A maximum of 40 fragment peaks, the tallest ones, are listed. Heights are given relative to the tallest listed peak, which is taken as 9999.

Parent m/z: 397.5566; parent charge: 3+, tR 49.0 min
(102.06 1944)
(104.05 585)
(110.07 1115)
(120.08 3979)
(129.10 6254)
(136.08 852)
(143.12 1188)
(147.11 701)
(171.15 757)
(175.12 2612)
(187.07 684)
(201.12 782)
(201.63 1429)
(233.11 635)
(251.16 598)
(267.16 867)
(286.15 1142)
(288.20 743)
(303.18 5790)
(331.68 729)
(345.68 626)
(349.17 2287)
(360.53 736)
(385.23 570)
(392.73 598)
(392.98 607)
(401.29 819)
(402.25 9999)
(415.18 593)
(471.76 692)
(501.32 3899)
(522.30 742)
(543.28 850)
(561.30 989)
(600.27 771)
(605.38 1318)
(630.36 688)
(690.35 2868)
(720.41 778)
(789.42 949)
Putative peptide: FKDLGEVVQR
Estimated probability: 0.99
Modified residues: none | Formula: C53H87N15O16 | Theoretical neutral mass: 1189.6455 Da | Explained intensity: 61% | Bond coverage: 6 of 9 | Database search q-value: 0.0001 | Residues the ladder does not order: K2-G5
Identified fragments:
E immonium 102.06
F immonium 120.08
y1+ 175.12
internal GE 187.07
y3++ 201.63
y4++ 251.16
y2-NH3+ 286.15
y2+ 303.18
b6++ 345.68
y3+ 402.25
internal DLGE 415.18
y4+ 501.32
y9++ 522.30
b5+ 561.30
y5+ 630.36
b6+ 690.35
b7+ 789.42

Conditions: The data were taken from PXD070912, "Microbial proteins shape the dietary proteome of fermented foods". Experimental condition: material: tempeh; extract: SDS lysate, S-Trap tryptic peptides. The proteins underwent trypsin digestion. The fragmentation method was HCD, and the measurements were made on Orbitrap Exploris 480.